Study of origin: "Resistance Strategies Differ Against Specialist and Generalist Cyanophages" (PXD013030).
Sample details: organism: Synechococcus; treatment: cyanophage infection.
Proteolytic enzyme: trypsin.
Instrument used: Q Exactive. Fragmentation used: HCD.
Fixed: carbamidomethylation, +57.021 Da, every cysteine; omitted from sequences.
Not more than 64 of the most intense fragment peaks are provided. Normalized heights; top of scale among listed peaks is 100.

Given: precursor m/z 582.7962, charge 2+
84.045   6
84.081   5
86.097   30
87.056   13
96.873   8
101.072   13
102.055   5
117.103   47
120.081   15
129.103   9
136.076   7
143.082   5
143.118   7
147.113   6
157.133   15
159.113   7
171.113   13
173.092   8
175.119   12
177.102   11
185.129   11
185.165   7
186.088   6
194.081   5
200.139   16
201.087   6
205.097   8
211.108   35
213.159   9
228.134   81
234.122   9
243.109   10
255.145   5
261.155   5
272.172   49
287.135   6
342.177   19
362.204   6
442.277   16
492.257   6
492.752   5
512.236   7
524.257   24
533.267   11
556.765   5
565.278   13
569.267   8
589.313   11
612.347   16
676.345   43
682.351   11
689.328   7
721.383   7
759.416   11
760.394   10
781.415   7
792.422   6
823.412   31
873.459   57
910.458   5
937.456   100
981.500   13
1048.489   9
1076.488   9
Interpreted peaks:
ion	m/z
immonium Q-NH3	84.045
immonium L/I	86.097
immonium N	87.056
immonium Q	101.072
immonium F	120.081
internal GL-CO	143.118
internal GL	171.113
y1	175.119
a2	200.139
b2-NH3	211.108
b2	228.134
internal QN	243.109
y2-NH3	255.145
y2	272.172
b3	342.177
y4	442.277
y9-H2O++	524.257
y5	589.313
y6-CH4SO	612.347
y6	676.345
y7-CH4SO	759.416
y7	823.412
y8-CH4SO	873.459
y8	937.456
y9-NH3	1048.489
Candidate sequences:
#1 VQNFSM(+15.99)GLPR: 0.99
PTMs: oxidation on M6; Error: +1.8 ppm; Explained intensity: 65%; Cleavages seen: 7 of 9; Observed mass: 1163.578 Da; Residues the ladder does not order: V1-Q2, G7-L8